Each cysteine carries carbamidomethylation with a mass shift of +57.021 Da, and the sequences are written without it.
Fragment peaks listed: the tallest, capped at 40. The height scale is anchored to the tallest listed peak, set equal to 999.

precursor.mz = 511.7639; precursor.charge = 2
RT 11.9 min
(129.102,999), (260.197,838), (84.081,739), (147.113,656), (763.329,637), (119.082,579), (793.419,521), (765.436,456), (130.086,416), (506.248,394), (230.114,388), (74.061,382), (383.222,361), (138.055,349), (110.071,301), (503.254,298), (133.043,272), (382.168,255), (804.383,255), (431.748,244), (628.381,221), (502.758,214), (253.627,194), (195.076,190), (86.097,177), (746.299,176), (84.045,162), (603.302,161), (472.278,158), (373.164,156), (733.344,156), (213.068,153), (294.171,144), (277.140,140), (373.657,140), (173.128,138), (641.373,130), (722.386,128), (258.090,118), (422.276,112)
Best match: CPHRPDLK (confidence 0.99)
Modified residues: only the fixed ones
Calculated monoisotopic mass: 1021.5127 Da
Cleavages seen: 6 of 7
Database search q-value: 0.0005
Precursor neutral mass: 1021.513 Da
Ions assigned:
  84.08 immonium K-NH3
  86.10 immonium L/I
  110.07 immonium H
  129.10 y1-H2O
  130.09 y1-NH3
  133.04 a1
  147.11 y1
  258.09 b2
  260.20 y2
  373.16 b6-H2O^2
  373.66 b6-NH3^2
  382.17 b6^2
  383.22 y6^2
  431.75 y7^2
  472.28 y4
  502.76 parent-H2O^2
  503.25 parent-NH3^2
  506.25 internal HRPD
  603.30 internal PHRPD
  628.38 y5
  746.30 b6-NH3
  763.33 b6
  765.44 y6

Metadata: The sample analysed here came from Mytilus edulis. The study tests how isolated mitochondria of the blue mussel respond to acute hypoxia-reoxygenation stress (10 min anoxia then 15 min reoxygenation) compared with normoxic controls. Enriched mitochondrial phosphoproteins were analysed by label-free LC-MS/MS in five biological replicates per condition. Recorded for this sample: material: digestive gland mitochondria; extract: phosphoprotein enrichment; treatment: hypoxia-reoxygenation (10 min anoxia, 15 min reoxygenation). The protease here was trypsin. Data acquired on Q Exactive.